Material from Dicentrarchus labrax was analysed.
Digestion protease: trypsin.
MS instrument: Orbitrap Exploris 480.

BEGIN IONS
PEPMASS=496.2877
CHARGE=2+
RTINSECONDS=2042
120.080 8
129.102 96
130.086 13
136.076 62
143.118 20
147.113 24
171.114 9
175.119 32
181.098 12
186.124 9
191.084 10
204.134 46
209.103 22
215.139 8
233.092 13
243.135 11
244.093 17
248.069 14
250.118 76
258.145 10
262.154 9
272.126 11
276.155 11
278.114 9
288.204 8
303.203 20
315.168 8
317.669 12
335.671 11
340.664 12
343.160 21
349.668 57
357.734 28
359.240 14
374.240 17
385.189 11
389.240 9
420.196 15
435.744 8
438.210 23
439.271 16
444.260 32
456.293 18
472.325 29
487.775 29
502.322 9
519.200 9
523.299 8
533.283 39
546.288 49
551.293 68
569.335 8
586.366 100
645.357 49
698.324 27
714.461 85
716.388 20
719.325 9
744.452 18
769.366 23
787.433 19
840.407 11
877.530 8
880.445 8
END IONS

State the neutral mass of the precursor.
990.561 Da. Working: subtract the proton mass 1.00728 from the m/z, then multiply by 2.

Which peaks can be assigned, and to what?
175.12 → y_1 +R
288.20 → y_2 +L
359.24 → y_3 +A
472.33 → y_4 +L
586.37 → y_5 +N
714.46 → y_6 +K
357.73 → y_6^2
877.53 → y_7 +Y
439.27 → y_7^2
278.11 → b_2 +NY
569.34 → y_5-NH3
250.12 → a_2
487.78 → precursor-NH3^2
136.08 → immonium Y

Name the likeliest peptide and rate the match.
  NYKNLALR (high, 99%)

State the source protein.
Fucose binding lectin (B5AXH0), residues 20 to 27.

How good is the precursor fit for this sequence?
We calculate m/z 496.2878, so the error is -0.2 ppm.